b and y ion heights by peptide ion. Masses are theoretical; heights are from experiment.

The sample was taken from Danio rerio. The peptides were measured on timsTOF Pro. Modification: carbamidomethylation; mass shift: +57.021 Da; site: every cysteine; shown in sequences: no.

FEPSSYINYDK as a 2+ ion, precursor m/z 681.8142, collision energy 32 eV
989.457	100 "y8+"
262.140	97 "y2+"
277.118	95 "b2+"
815.393	69 "y6+"
652.330	62 "y5+"
1086.510	59 "y9+"
374.171	48 "b3+"
902.425	38 "y7+"
539.246	36 "y4+"
548.235	34 "b5+"
711.298	31 "b6+"
425.203	28 "y3+"
461.203	20 "b4+"
824.383	14 "b7+"

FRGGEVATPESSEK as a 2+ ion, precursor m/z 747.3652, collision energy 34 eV
818.416	100 "b8+"
646.331	99 "b6+"
450.219	70 "y4+"
276.155	60 "y2+"
676.315	52 "y6+"
947.468	51 "y9+"
717.368	49 "b7+"
1131.543	44 "b11+"
777.362	26 "y7+"
848.400	25 "y8+"
1190.554	25 "y12+"
547.262	16 "b5+"
1044.511	12 "b10+"

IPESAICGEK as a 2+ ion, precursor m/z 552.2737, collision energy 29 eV
893.403	100 "y8+"
333.177	73 "y3+"
677.329	67 "y6+"
498.256	62 "b5+"
427.219	60 "b4+"
990.456	52 "y9+"
340.187	50 "b3+"
493.208	42 "y4+"
606.292	40 "y5+"
764.361	25 "y7+"

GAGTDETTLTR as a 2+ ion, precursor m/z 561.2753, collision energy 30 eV
276.167	100 "y2+"
490.298	50 "y4+"
835.416	41 "y7+"
591.346	37 "y5+"
720.389	37 "y6+"
287.135	30 "b4+"
846.384	28 "b9+"
389.251	28 "y3+"
402.162	24 "b5+"
936.463	19 "y8+"
632.252	18 "b7+"
993.485	15 "y9+"
531.205	14 "b6+"
733.300	6 "b8+"

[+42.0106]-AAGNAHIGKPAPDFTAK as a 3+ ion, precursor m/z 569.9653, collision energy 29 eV
678.346	100 "y6+"
466.266	66 "y4+"
797.920	57 "y16++"
423.721	51 "y8++"
733.891	49 "y14++"
846.436	45 "y8+"
375.195	43 "y7++"
431.730	43 "b9++"
339.676	42 "y6++"
564.301	42 "b12++"
676.870	42 "y13++"
515.775	41 "b11++"
762.402	40 "y15++"
564.253	38 "b6+"
581.293	35 "y5+"
677.337	35 "b7+"
781.392	34 "b16++"
862.453	34 "b9+"
480.257	31 "b10++"
218.150	30 "y2+"
745.873	30 "b15++"
749.383	30 "y7+"
572.822	30 "y11++"
516.280	28 "y10++"
319.198	24 "y3+"
621.815	23 "b13++"
427.194	23 "b5+"
734.358	23 "b8+"
356.156	18 "b4+"
974.531	16 "y9+"
1144.636	13 "y11+"
641.351	7 "y12++"
1031.552	7 "y10+"
959.506	6 "b10+"

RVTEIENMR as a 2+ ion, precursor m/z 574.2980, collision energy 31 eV
486.267	100 "b4+"
842.437	68 "b7+"
991.488	54 "y8+"
662.329	53 "y5+"
549.245	46 "y4+"
420.202	44 "y3+"
892.419	36 "y7+"
306.159	28 "y2+"
728.394	26 "b6+"
791.372	25 "y6+"
973.477	25 "b8+"
357.224	19 "b3+"
599.351	12 "b5+"

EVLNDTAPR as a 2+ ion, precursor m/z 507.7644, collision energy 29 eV
786.410	100 "y7+"
673.326	93 "y6+"
444.257	83 "y4+"
559.283	80 "y5+"
343.209	57 "y3+"
272.172	46 "y2+"
885.479	41 "y8+"
672.320	13 "b6+"